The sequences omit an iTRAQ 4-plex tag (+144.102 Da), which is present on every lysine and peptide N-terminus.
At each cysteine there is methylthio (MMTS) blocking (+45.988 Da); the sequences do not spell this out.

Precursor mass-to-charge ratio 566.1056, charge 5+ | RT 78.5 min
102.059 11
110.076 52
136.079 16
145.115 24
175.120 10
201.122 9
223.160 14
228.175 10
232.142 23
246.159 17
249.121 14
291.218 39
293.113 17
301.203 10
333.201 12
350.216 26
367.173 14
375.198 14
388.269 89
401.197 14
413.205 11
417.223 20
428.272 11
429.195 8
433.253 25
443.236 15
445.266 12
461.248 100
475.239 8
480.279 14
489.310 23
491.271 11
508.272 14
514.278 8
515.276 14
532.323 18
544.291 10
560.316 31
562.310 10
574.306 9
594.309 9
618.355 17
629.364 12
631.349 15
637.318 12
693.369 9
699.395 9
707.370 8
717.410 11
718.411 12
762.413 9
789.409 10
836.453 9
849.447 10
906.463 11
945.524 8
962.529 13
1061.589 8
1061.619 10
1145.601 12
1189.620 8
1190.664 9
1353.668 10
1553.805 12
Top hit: STQVASGEAGGITQHIGAYHVETPK (confidence 90%)
Mods: only the fixed ones
Calculated monoisotopic mass: 2825.4552 Da
Mass error: +12.9 ppm
Share of listed intensity explained: 45%
Bond coverage: 10 of 24
From protein: Translation initiation factor IF-2 (infB, B7J4D4)
Species: Acidithiobacillus ferrooxidans
Observed mass: 2825.492 Da
Fragment ions: b1 at 232.142, y1 at 291.218, y5-18^2 at 350.216, internal-TQH at 367.173, y2 at 388.269, a3 at 433.253, b3-18 at 443.236, b3 at 461.248, y3 at 489.310, a4 at 532.323, b4 at 560.316, y4 at 618.355, b5 at 631.349, precursor^4 at 707.370, y12^2 at 762.413, y22^3 at 789.409, y9 at 1145.601

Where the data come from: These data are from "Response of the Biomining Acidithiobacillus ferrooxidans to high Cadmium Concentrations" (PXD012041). The sample was obtained from Acidithiobacillus ferrooxidans ATCC 53993. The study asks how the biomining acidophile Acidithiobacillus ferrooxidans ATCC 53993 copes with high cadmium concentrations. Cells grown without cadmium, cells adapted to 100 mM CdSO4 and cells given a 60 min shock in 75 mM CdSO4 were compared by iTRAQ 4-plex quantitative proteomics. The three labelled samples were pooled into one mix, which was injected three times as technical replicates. Conditions of this sample: strain: ATCC 53993; material: cells; itraq mix: control (114), adapted to 100 mM CdSO4 (115), 60 min shock in 75 mM CdSO4 (116). Digestion protease: trypsin. Instrument of acquisition: TripleTOF 5600.